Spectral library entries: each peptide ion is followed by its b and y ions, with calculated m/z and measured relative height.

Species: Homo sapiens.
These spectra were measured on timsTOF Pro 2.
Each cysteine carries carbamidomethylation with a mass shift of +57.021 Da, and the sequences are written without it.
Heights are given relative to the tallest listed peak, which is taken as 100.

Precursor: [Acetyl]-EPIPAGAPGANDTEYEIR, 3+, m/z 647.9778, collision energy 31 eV
• {1039.4691, 30} = y8
• {925.4261, 37} = y7
• {903.4570, 51} = b10
• {810.3992, 37} = y6
• {780.8681, 28} = y15^2
• {732.3417, 94} = y14^2
• {709.3515, 28} = y5
• {607.3086, 97} = b6
• {580.3090, 46} = y4
• {463.2167, 95} = y7^2
• {405.7032, 100} = y6^2
• {355.1794, 89} = y5^2

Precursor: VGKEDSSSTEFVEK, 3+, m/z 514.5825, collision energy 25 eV
• {1257.5481, 17} = y11
• {1167.5165, 10} = b11
• {1020.4480, 14} = b10
• {1013.4786, 17} = y9
• {926.4465, 13} = y8
• {891.4054, 23} = b9
• {839.4146, 34} = y7
• {790.3577, 15} = b8
• {752.3825, 34} = y6
• {721.8359, 73} = y13^2
• {703.3257, 33} = b7
• {698.3174, 11} = b13^2
• {693.3252, 17} = y12^2
• {651.3348, 100} = y5
• {616.2937, 15} = b6
• {584.2618, 21} = b11^2
• {529.2617, 27} = b5
• {522.2922, 47} = y4
• {510.7276, 25} = b10^2
• {463.7269, 30} = y8^2
• {420.2109, 30} = y7^2
• {414.2347, 9} = b4
• {375.2238, 22} = y3
• {352.1665, 34} = b7^2
• {326.1711, 44} = y5^2
• {308.6505, 4} = b6^2
• {276.1554, 56} = y2

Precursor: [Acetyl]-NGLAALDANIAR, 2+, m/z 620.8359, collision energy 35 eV
• {914.5054, 27} = y9
• {843.4683, 23} = y8
• {772.4312, 34} = y7
• {697.3515, 32} = b7
• {469.2405, 100} = b5
• {398.2034, 75} = b4
• {327.1663, 66} = b3

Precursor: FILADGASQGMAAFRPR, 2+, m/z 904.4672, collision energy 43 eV
• {905.4774, 100} = y8
• {903.4570, 11} = b9
• {717.4155, 11} = y6
• {688.3665, 23} = b7
• {575.3412, 22} = y4
• {560.3079, 26} = b5
• {272.1717, 20} = y2

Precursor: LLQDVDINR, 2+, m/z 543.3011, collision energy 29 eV
• {972.5109, 24} = y8
• {859.4268, 100} = y7
• {797.4404, 10} = b7
• {731.3682, 87} = y6
• {684.3563, 4} = b6
• {616.3413, 29} = y5
• {517.2729, 59} = y4
• {470.2609, 22} = b4
• {402.2459, 22} = y3
• {355.2340, 19} = b3
• {289.1619, 9} = y2
• {227.1754, 23} = b2

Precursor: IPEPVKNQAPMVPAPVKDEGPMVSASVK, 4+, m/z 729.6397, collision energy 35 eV
• {1611.8411, 18} = y16
• {1443.7512, 9} = y14
• {1346.6985, 3} = y13
• {1304.7031, 3} = b12
• {1247.6300, 15} = y12
• {1205.6348, 4} = b11
• {1163.6003, 10} = b22^2
• {1119.5350, 3} = y11
• {1069.5529, 18} = y21^2
• {1049.5537, 16} = b20^2
• {1021.0430, 19} = b19^2
• {1005.5236, 18} = y20^2
• {1004.5081, 12} = y10
• {977.5414, 19} = b9
• {970.0050, 38} = y19^2
• {921.4786, 16} = y18^2
• {906.5043, 11} = b8
• {875.4655, 16} = y9
• {855.9584, 24} = y17^2
• {834.9608, 17} = b16^2
• {818.4440, 14} = y8
• {806.4242, 100} = y16^2
• {785.4265, 22} = b15^2
• {757.8978, 18} = y15^2
• {736.9001, 23} = b14^2
• {722.3792, 64} = y14^2
• {721.3913, 21} = y7
• {701.3816, 29} = b13^2
• {673.8528, 19} = y13^2
• {664.4028, 14} = b6
• {652.8552, 25} = b12^2
• {624.3187, 29} = y12^2
• {603.3210, 15} = b11^2
• {590.3508, 10} = y6
• {560.2712, 19} = y11^2
• {537.8007, 62} = b10^2
• {536.3079, 41} = b5
• {491.2824, 22} = y5
• {489.2744, 24} = b9^2
• {453.7558, 14} = b8^2
• {438.2364, 8} = y9^2
• {404.2504, 24} = y4
• {340.1867, 25} = b3
• {333.2133, 10} = y3
• {246.1812, 21} = y2
• {211.1441, 21} = b2

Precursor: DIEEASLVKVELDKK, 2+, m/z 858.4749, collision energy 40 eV
• {1441.7421, 32} = b13
• {1358.7889, 59} = y12
• {1326.7151, 19} = b12
• {1229.7463, 24} = y11
• {1213.6311, 26} = b11
• {1158.7092, 11} = y10
• {1084.5885, 36} = b10
• {985.5201, 35} = b9
• {958.5931, 11} = y8
• {859.5247, 100} = y7
• {857.4251, 23} = b8
• {758.3567, 50} = b7
• {731.4298, 42} = y6
• {645.2726, 24} = b6
• {632.3614, 43} = y5
• {558.2406, 49} = b5
• {503.3188, 45} = y4
• {487.2035, 42} = b4
• {358.1609, 66} = b3
• {275.2078, 65} = y2
• {229.1183, 65} = b2

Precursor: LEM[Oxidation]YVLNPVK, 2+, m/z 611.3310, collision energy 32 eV
• {1108.5707, 16} = y9
• {1075.5492, 7} = b9
• {979.5281, 59} = y8
• {879.4280, 16} = b7
• {832.4927, 100} = y7
• {765.3851, 18} = b6
• {669.4294, 48} = y6
• {652.3011, 28} = b5
• {570.3610, 60} = y5
• {553.2327, 10} = b4
• {457.2769, 33} = y4
• {390.1693, 32} = b3
• {343.2340, 17} = y3
• {246.1812, 9} = y2
• {243.1339, 23} = b2

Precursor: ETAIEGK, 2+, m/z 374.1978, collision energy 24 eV
• {618.3457, 58} = y6
• {601.2828, 16} = b6
• {544.2613, 38} = b5
• {517.2980, 87} = y5
• {446.2609, 100} = y4
• {415.2187, 31} = b4
• {333.1768, 45} = y3
• {231.0975, 29} = b2
• {204.1343, 39} = y2